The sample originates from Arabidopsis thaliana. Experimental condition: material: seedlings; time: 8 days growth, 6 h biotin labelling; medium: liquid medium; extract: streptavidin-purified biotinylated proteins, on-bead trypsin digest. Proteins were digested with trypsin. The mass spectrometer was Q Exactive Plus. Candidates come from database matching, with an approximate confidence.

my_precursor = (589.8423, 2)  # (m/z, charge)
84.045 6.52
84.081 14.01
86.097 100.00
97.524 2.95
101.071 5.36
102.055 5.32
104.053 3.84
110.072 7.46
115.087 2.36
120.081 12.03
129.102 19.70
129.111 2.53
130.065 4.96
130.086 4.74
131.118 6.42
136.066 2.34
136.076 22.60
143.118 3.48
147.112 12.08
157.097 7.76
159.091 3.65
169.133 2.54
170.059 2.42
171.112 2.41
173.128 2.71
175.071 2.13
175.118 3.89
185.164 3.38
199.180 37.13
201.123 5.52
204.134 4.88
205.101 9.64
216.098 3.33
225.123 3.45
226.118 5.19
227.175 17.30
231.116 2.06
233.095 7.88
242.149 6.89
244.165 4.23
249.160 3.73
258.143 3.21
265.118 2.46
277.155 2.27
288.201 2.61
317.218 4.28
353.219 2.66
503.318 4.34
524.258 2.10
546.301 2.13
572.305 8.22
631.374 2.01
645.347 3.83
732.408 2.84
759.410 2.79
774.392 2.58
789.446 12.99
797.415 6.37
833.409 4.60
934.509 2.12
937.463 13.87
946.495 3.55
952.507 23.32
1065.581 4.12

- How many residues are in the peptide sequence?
  A total of 11 residues.

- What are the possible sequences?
  ILYGTQSVLGK - 99%

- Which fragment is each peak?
    147.112 y1 +K
  204.134 y2 +G
  317.218 y3 +L
  503.318 y5 +SV
  631.374 y6 +Q
  789.446 y8 +GT
  952.507 y9 +Y
  227.175 b2 +IL
  129.102 y1-H2O
  130.086 y1-NH3
  199.180 a2
  143.118 LG-CO internal
  171.112 LG internal
  216.098 QS internal
  249.160 LY-CO internal
  277.155 LY internal
  84.045 imm. Q-NH3
  84.081 imm. K-NH3
  86.097 imm. L/I
  101.071 imm. Q
  136.076 imm. Y

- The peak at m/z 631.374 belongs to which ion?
  m/z 631.374, ion y6, the last 6 residues (QSVLGK), charge 1+.